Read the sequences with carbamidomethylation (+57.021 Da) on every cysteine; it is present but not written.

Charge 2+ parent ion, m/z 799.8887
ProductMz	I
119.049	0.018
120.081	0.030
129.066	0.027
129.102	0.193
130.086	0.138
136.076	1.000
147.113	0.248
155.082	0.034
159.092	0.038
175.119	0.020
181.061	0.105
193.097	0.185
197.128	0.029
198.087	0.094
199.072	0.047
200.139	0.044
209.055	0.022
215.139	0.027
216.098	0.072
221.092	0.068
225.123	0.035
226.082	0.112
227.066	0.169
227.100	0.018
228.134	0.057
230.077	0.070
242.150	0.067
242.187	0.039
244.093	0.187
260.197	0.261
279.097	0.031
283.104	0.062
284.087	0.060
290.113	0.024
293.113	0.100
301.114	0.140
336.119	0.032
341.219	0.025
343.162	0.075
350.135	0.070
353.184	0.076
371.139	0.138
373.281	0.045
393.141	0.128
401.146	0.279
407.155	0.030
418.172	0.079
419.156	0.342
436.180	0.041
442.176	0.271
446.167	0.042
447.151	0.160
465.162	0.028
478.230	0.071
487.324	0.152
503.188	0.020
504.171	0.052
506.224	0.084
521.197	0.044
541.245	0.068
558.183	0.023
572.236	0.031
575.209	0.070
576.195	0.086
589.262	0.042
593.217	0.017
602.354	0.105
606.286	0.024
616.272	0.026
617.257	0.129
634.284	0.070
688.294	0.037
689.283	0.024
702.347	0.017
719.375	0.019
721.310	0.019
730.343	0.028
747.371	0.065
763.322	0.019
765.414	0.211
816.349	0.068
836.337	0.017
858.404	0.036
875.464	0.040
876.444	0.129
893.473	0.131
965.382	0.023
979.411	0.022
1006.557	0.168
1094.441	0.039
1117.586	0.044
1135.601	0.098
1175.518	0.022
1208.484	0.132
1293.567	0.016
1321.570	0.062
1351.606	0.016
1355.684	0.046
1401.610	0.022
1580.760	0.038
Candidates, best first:
1. QDGYELQYDNIIK - 0.99
Mods: none | Elemental formula: C71H107N17O25 | Monoisotopic mass: 1597.7624 Da | Error: +0.3 ppm | Protein: SFRICE_020470 (LOC118262469, A0A2H1W7U5) | Organism: Spodoptera frugiperda | Order taken from the database: Q1-D2
Peak annotations:
y1-18: 129.102
y1-17: 130.086
imm. Y: 136.076
y1: 147.113
internal GY-28: 193.097
internal NI-28: 200.139
a2: 216.098
internal GY: 221.092
b2-18: 226.082
b2-17: 227.066
internal NI: 228.134
internal DN: 230.077
internal LQ: 242.150
y2-18: 242.187
b2: 244.093
y2: 260.197
internal YD: 279.097
b3-18: 283.104
b3-17: 284.087
internal YE: 293.113
b3: 301.114
internal DGY: 336.119
internal NII: 341.219
internal DNI: 343.162
internal GYE: 350.135
y3: 373.281
internal YDN: 393.141
internal QYD: 407.155
b4-18: 446.167
b4-17: 447.151
internal DGYE: 465.162
y4: 487.324
internal YDNI: 506.224
internal QYDN: 521.197
b5-18: 575.209
b5-17: 576.195
b5: 593.217
y5: 602.354
b6-18: 688.294
b6-17: 689.283
y6: 765.414
b7-18: 816.349
y7-18: 875.464
y7-17: 876.444
y7: 893.473
b8-18: 979.411
y8: 1006.557
b9-18: 1094.441
y9-18: 1117.586
y9: 1135.601
b10-18: 1208.484
b11-18: 1321.570
y11: 1355.684

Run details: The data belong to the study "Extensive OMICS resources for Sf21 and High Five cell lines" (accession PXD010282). Species in the dataset: Spodoptera frugiperda and Trichoplusia ni. Sample details: strain: Sf21; material: cells; extract: tryptic peptides, high pH reversed-phase prefractionated; method: MaxQuant Andromeda peak list, HCD FTMS. Peptides were produced with trypsin as the protease. Fragments with a clear isotope pattern were recalculated as singly charged ions.